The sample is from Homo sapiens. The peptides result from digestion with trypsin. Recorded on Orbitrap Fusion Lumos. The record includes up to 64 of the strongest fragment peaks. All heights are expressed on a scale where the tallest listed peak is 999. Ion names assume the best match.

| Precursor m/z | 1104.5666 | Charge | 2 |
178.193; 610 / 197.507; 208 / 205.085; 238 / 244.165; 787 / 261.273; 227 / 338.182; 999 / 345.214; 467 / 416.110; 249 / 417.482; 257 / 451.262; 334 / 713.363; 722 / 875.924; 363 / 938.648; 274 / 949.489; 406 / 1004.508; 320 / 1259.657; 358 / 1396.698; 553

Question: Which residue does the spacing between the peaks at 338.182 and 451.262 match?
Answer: The residue matching the gap of 113.080 is leucine or isoleucine (L/I), residue mass 113.084.

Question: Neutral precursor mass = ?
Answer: Result 2207.119 Da; calc: (m/z − 1.00728) × 2.

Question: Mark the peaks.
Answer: 244.17 = y2 | 338.18 = b3 | 345.21 = y3 | 451.26 = b4 | 713.36 = b6 | 875.92 = b15^2+ | 949.49 = b8 | 1004.51 = y17^2+ | 1259.66 = y11 | 1396.70 = y12

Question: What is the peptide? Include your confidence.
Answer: VTHLFDVHSLEQQSEITPK, probability 0.99